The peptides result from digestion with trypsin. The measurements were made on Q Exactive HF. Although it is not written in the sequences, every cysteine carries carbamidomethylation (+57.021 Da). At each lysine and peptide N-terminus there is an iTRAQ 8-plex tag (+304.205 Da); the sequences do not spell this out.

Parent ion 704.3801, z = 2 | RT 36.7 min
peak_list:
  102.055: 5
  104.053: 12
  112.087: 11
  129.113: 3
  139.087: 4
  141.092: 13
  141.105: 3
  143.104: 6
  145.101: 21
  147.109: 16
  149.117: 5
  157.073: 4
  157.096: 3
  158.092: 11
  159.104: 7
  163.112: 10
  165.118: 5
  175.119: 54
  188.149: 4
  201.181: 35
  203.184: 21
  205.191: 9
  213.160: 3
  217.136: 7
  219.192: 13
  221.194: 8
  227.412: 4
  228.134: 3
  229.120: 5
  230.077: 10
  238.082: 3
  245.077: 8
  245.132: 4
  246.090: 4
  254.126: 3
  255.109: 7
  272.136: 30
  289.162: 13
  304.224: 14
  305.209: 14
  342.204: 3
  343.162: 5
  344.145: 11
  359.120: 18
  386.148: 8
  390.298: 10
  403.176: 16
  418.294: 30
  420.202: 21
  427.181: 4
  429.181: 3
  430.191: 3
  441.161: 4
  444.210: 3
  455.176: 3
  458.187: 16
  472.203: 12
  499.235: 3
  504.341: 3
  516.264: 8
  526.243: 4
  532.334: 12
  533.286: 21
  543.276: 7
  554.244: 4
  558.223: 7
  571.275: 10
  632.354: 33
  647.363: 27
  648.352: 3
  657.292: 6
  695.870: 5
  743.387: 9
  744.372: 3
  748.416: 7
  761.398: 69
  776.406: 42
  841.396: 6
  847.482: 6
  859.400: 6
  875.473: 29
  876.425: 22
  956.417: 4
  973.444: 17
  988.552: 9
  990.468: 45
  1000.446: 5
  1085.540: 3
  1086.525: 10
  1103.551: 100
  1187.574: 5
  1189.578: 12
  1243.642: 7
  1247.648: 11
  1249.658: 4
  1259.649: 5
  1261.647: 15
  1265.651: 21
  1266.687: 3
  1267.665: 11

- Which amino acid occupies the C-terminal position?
  R, arginine.

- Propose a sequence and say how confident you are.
  LNDEVIMNR (confident)

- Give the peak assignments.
  175.119 [y(1)] | 289.162 [y(2)] | 420.202 [y(3)] | 533.286 [y(4)] | 632.354 [y(5)] | 761.398 [y(6)] | 876.425 [y(7)] | 990.468 [y(8)] | 418.294 [b(1)] | 532.334 [b(2)] | 647.363 [b(3)] | 776.406 [b(4)] | 875.473 [b(5)] | 988.552 [b(6)] | 158.092 [y(1)-NH3] | 272.136 [y(2)-NH3] | 403.176 [y(3)-NH3] | 516.264 [y(4)-NH3] | 743.387 [y(6)-H2O] | 744.372 [y(6)-NH3] | 859.400 [y(7)-NH3] | 973.444 [y(8)-NH3] | 390.298 [a(1)] | 504.341 [a(2)] | 748.416 [a(4)] | 847.482 [a(5)] | 695.870 [precursor-NH3++] | 213.160 [internal VI] | 217.136 [internal IM-CO] | 229.120 [internal EV] | 230.077 [internal ND] | 245.077 [internal DE] | 245.132 [internal IM] | 246.090 [internal MN] | 342.204 [internal EVI] | 344.145 [internal DEV] | 359.120 [internal NDE] | 458.187 [internal NDEV] | 102.055 [immonium E] | 104.053 [immonium M] | 112.087 [immonium R-NH3] | 129.113 [immonium R]

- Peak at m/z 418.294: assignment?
  Identity of m/z 418.294: b(1) - the first residue (L), charge 1+.